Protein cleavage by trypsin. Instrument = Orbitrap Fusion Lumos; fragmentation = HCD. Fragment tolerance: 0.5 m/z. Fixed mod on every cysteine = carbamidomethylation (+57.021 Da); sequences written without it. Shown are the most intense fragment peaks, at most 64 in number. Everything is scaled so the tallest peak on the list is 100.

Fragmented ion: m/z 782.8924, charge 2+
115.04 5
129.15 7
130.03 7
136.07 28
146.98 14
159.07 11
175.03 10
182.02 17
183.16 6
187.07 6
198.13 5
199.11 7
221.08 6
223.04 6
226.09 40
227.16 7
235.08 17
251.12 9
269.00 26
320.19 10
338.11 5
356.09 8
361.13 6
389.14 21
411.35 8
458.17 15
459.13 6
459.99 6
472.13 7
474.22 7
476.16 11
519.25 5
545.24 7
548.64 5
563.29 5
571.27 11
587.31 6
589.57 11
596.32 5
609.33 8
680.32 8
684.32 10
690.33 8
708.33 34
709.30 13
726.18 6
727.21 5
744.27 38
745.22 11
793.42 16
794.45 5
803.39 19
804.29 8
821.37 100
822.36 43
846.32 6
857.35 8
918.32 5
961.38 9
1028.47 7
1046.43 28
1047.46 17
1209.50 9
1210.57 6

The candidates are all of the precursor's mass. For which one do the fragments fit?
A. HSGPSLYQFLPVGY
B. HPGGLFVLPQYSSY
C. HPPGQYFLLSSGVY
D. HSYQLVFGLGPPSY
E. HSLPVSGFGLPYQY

Answer: B (HPGGLFVLPQYSSY). Matched b and y ions: 3 for A, 15 for B, 6 for C, 3 for D and 2 for E.

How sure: 0.99
Labelled peaks:
- 821.37: b8
- 822.36: b8+i
- 744.27: y6
- 708.33: b7
- 1046.43: b10
- 136.07: immonium Y
- 269.00: y2
- 803.39: b8-H2O
- 235.08: b2
- 1047.46: b10+i
- 182.02: y1
- 793.42: a8
- 709.30: b7+i
- 745.22: y6+i
- 1209.50: b11
- 356.09: y3
- 804.29: b8-H2O+i
- 690.33: b7-H2O
- 680.32: a7
- 609.33: b6
- 857.35: y7
- 1028.47: b10-H2O
- 726.18: y6-H2O
- 1210.57: b11+i
- 338.11: y3-H2O
- 519.25: y4
- 918.32: b9